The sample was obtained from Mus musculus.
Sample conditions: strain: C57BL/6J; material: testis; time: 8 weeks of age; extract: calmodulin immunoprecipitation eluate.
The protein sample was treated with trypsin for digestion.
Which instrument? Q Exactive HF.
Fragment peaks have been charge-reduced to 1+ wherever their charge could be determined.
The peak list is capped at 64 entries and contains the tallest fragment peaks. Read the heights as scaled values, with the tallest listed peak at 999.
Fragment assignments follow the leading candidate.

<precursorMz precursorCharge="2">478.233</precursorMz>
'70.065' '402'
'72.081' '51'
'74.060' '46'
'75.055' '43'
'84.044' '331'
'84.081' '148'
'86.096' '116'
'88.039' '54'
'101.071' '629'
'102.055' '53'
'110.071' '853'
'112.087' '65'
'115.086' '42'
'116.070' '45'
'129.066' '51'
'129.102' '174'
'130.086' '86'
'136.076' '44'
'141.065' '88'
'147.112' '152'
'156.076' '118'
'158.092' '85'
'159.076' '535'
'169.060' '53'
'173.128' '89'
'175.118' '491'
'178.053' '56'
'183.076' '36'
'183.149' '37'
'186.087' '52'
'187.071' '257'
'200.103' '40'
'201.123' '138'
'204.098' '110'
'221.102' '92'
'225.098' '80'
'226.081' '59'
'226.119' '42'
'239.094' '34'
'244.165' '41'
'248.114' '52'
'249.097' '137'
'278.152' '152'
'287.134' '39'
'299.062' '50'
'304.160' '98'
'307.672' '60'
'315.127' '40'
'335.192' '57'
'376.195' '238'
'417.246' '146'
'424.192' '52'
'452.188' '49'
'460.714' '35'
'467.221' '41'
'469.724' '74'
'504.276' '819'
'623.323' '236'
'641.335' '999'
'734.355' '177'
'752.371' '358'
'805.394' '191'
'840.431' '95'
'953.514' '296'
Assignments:
* 641.335 = y5
* 110.071 = imm. H
* 504.276 = y4
* 101.071 = imm. Q
* 159.076 = a2
* 175.118 = y1
* 752.371 = y6-17
* 84.044 = imm. E-18
* 187.071 = b2
* 376.195 = y6-18(2+)
* 623.323 = y5-18
* 417.246 = y3
* 201.123 = int. SL
* 86.096 = imm. L/I
* 304.160 = y2
* 840.431 = y7
* 173.128 = int. SL-28
* 158.092 = y1-17
* 225.098 = int. HS
* 469.724 = p-17(2+)
* 112.087 = imm. R-17
* 88.039 = a1
* 102.055 = imm. E
* 169.060 = b2-18
* 424.192 = a4
* 452.188 = b4
* 467.221 = int. HSLE
* 315.127 = b3
* 200.103 = int. AQ
* 287.134 = a3
Best hit: DAQHSLER
Chance of being right: 99%
Close rivals: n/a
Modified residues: none; Chemical formula: C38H62N14O15; Calculated mass: 954.4519 Da; Neutral mass: 954.451 Da; Order not shown by the fragments: none